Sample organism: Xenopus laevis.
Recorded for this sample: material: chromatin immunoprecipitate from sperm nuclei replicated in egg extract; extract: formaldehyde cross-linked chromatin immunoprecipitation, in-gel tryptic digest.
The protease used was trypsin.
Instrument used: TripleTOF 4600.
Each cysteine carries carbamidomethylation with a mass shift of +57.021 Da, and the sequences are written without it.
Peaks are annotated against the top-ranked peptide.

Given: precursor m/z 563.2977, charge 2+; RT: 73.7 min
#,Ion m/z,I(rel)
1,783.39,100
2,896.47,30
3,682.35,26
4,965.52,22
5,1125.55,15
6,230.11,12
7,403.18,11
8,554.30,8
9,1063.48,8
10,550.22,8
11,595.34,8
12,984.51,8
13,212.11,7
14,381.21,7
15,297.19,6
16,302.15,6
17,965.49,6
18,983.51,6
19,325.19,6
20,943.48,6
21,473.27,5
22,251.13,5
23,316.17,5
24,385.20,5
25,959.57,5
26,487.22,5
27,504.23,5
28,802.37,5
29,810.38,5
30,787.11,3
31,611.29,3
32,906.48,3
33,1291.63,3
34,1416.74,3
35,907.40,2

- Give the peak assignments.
  230.11 is b3, 325.19 is b4-18, 381.21 is y3, 403.18 is int TSDV, 554.30 is precursor-18^2+, 682.35 is y6, 783.39 is y7, 896.47 is y8, 965.49 is y9-18, 983.51 is y9

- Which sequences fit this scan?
  AASITSDVFSK
Probability: 0.99
Also possible: none

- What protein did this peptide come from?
  FACT complex subunit SPT16 (supt16h, Q9W603), residues 187 to 197.

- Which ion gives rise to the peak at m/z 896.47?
  m/z 896.47 is y8: the last 8 residues (ITSDVFSK), charge 1+.

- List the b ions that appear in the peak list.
  b3.